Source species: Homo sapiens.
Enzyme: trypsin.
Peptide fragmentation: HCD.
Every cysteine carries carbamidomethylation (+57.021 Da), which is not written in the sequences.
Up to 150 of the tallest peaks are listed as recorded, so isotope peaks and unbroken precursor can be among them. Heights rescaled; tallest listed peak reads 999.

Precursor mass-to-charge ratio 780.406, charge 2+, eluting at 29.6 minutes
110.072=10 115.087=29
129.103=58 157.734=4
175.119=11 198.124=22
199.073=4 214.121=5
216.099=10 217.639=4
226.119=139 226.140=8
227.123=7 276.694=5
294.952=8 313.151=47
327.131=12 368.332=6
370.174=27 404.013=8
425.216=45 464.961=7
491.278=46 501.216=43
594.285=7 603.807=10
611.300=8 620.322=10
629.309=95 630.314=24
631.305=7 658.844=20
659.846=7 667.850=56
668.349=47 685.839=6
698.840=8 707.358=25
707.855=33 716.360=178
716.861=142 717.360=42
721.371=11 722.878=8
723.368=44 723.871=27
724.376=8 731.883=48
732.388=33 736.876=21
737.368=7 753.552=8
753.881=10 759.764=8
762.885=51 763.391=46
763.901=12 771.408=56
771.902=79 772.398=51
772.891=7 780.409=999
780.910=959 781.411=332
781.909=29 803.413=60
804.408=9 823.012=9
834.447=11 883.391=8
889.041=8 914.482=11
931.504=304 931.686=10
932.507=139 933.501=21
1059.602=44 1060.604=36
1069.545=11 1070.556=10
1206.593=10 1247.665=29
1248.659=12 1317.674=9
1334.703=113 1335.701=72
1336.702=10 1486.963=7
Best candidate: PQSGMKPLTEGMRK
Estimated confidence: 99%
Competing matches: n/a
Intensity explained: 83%
Bond coverage: 11 of 13
Protein match: Diphthine methyltransferase (DPH7, Q9BTV6)
Residues: 392-405
Taxon: Homo sapiens
Observed mass: 1558.797 Da
Peak labels: y4 = 491.278 | y5 = 620.322 | y6 = 721.371 | y7 = 834.447 | y8 = 931.504 | y9 = 1059.602 | y11 = 1247.665 | y12 = 1334.703 | y12^2 = 667.850 | y13^2 = 731.883 | b2 = 226.119 | b3 = 313.151 | b4 = 370.174 | b5 = 501.216 | b6 = 629.309 | b10 = 1069.545 | b13^2 = 707.358 | y1-18 = 129.103 | y8-17 = 914.482 | y12-17 = 1317.674 | y12-18^2 = 658.844 | y13-18^2 = 722.878 | y13-17^2 = 723.368 | b6-18 = 611.300 | b13-17^2 = 698.840 | a2 = 198.124 | p-18^2 = 771.408 | p-17^2 = 771.902 | p^2 = 780.409 | internal-QS = 216.099 | b2 13C = 227.123 | b6 13C = 630.314 | y12^2 13C = 668.349 | b13^2 13C = 707.855 | y13-17^2 13C = 723.871 | y13-17^2 13C2 = 724.376 | y13^2 13C = 732.388 | p-17^2 13C = 772.398 | p^2 13C = 780.910 | p^2 13C2 = 781.411 | p^2 13C3 = 781.909 | y8 13C = 932.507 | y9 13C = 1060.604 | b10 13C = 1070.556 | y11 13C = 1248.659 | y12 13C = 1335.701 | y12 13C2 = 1336.702